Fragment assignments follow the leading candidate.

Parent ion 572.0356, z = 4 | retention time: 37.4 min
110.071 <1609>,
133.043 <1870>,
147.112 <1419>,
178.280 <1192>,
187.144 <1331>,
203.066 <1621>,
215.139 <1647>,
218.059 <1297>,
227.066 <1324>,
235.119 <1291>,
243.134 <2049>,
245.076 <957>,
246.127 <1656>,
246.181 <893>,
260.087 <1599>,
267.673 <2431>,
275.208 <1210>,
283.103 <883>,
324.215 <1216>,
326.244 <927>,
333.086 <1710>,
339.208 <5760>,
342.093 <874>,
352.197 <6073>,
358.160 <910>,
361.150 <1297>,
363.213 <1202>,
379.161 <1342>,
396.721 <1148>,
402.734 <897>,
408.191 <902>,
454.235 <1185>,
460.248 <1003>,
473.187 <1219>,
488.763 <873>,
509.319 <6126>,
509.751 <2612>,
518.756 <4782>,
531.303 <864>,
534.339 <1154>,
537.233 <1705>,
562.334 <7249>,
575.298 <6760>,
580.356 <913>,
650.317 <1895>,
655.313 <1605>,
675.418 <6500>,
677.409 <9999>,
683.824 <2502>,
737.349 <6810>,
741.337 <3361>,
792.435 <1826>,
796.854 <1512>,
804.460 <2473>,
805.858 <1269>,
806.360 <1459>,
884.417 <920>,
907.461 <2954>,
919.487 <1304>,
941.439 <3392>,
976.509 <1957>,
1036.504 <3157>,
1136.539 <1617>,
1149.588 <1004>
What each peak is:
* 147.112 = y1
* 275.208 = y2
* 509.319 = y4
* 580.356 = y5
* 677.409 = y6
* 339.208 = y6^2
* 792.435 = y7
* 396.721 = y7^2
* 907.461 = y8
* 454.235 = y8^2
* 1036.504 = y9
* 518.756 = y9^2
* 1149.588 = y10
* 575.298 = y10^2
* 655.313 = y11^2
* 683.824 = y12^2
* 741.337 = y13^2
* 805.858 = y14^2
* 215.139 = b2
* 352.197 = b3
* 562.334 = b5
* 675.418 = b6
* 804.460 = b7
* 402.734 = b7^2
* 919.487 = b8
* 460.248 = b8^2
* 976.509 = b9
* 488.763 = b9^2
* 1136.539 = b10
* 509.751 = y9-18^2
* 796.854 = y14-18^2
* 187.144 = a2
* 534.339 = a5
* 218.059 = int. GC[Carbamidomethyl]
* 227.066 = int. ED-18
* 235.119 = int. HP
* 243.134 = int. LE
* 245.076 = int. ED
* 333.086 = int. DGC[Carbamidomethyl]
* 358.160 = int. LED
* 363.213 = int. PHK
* 473.187 = int. IEDD
* 531.303 = int. PAPHK
* 110.071 = immonium H
* 133.043 = immonium C(cam)
* 806.360 = y14^2 13C
Putative peptide: TLHPLLEDGC[Carbamidomethyl]IEDDPAPHKK
Certainty: 99%
Modifications: carbamidomethylation on C10; Mass error: -1.1 ppm; Backbone bonds with an ion: 16 of 19; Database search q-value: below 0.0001; Source protein: E3 ubiquitin-protein ligase RNF213 (RNF213, Q63HN8); Protein positions: 2859-2878; Measured neutral mass: 2284.113 Da; Residues the ladder does not order: T1-L2, P4-L5, P17-H18

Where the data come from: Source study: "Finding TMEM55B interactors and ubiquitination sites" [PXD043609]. This sample is of Homo sapiens origin. Sample details: strain: U2OS; material: cells; genotype: overexpression of TMEM55B-GFP; extract: GFP immunoprecipitation, gel bands. Enzyme: trypsin. How were the spectra acquired? On Orbitrap Fusion Lumos, using HCD.